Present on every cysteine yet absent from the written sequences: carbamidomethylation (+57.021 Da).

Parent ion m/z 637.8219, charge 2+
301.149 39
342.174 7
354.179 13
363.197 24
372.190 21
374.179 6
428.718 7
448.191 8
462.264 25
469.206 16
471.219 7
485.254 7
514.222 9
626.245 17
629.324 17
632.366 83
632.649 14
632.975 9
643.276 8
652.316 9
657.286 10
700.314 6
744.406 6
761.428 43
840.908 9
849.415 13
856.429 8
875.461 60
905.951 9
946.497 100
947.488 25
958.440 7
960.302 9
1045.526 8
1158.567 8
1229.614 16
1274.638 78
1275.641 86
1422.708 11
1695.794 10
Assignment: GN(deam)GVANEGIVSTR
Est. probability: 95%
Modified residues: deamidation on N2; Elemental formula: C51H87N17O21; Error: +2.4 ppm; Explained intensity: 62%; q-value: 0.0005
Ions assigned: 342.174 = int GVAN; 363.197 = y3; 462.264 = y4; 514.222 = b6; 626.245 = b7-NH3; 632.366 = y6; 643.276 = b7; 761.428 = y7; 875.461 = y8; 946.497 = y9; 1274.638 = precursor; 1275.641 = precursor 13C

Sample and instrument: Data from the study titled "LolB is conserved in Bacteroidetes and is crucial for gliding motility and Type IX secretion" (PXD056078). In terms of species, the sample is from Flavobacterium johnsoniae. Proteins were subjected to digestion with trypsin. Spectra from timsTOF Pro.